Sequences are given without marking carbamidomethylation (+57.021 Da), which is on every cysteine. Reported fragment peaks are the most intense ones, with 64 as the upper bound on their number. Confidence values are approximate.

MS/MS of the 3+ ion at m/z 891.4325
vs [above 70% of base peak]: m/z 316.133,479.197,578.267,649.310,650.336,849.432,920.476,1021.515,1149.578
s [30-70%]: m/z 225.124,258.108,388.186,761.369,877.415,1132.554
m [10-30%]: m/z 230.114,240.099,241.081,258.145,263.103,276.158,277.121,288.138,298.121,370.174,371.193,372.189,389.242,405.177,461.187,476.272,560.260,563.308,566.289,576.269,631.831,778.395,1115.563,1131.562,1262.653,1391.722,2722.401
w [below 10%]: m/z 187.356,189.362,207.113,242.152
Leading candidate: (ac)-LCYVALDFEQEIQTAAQSSSLEK, 0.90
Modified residues: acetylation on the N-terminus | Chemical formula: C116H182N28O42S | Monoisotopic mass: 2671.2687 Da | Bonds covered: 17 of 22 | Source protein: Uncharacterized protein (FUG_LOCUS421443, A0A2H3HM62) | Protein positions: 216-238
Identified fragments:
230.114 → QT internal
240.099 → EQ-H2O internal
242.152 → IQ internal
258.108 → EQ internal
258.145 → y_2-H2O
263.103 → DF internal
276.158 → y_2
277.121 → FE internal
288.138 → a_2
298.121 → b_2-H2O
316.133 → b_2
371.193 → QEI internal
372.189 → QTAA internal
389.242 → y_3
405.177 → FEQ internal
461.187 → b_3-H2O
476.272 → y_4
479.197 → b_3
560.260 → b_4-H2O
563.308 → y_5
566.289 → y_11-H2O(2+)
578.267 → b_4
631.831 → y_12(2+)
649.310 → b_5
650.336 → y_6
761.369 → y_7-NH3
778.395 → y_7
849.432 → y_8
877.415 → b_7
920.476 → y_9
1021.515 → y_10
1131.562 → y_11-H2O
1132.554 → y_11-NH3
1149.578 → y_11
1262.653 → y_12
1391.722 → y_13

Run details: The sample is from Fusarium graminearum. Recorded for this sample: extract: stress granule-enriched fraction. Enzymatic digestion was performed using trypsin. MS/MS acquired on Q Exactive.